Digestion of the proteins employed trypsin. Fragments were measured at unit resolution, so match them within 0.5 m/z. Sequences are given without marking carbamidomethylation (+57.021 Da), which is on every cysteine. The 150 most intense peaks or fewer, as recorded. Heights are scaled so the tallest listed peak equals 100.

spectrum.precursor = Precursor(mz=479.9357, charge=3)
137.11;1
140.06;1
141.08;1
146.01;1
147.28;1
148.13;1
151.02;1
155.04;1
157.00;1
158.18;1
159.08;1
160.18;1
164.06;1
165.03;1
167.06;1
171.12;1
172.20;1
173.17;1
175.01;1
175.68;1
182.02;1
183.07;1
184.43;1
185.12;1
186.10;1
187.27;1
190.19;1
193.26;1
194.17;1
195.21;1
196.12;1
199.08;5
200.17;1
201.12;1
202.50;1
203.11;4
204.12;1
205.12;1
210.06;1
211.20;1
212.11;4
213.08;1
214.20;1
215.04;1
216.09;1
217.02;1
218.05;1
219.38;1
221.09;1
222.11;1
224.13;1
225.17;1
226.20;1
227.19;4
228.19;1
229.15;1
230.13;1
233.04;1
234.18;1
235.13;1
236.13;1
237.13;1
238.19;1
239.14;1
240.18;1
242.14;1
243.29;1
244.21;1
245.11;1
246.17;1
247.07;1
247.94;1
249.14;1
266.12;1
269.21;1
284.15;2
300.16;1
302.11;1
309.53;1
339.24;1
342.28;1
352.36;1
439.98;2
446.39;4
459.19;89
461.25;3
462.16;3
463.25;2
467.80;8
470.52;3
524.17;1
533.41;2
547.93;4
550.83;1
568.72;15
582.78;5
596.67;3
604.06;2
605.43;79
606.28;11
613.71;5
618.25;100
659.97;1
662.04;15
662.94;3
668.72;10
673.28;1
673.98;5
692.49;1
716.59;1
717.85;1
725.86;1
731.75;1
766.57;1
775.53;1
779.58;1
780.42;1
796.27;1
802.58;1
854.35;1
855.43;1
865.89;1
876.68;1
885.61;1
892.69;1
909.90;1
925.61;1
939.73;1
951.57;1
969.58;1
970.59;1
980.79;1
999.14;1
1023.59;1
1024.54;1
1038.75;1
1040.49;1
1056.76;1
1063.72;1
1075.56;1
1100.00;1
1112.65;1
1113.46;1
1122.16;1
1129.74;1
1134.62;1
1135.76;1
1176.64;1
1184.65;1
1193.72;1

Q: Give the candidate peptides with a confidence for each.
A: TTVANFK(+8.01)DILDGK(+8.01) [confident]

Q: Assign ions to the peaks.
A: 203.11 -> b2, 212.11 -> y2, 446.39 -> y12^3+, 459.19 -> a5, 568.72 -> y10^2+, 613.71 -> b11^2+, 618.25 -> y11^2+, 668.72 -> y12^2+

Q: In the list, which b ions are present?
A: b2 and b11.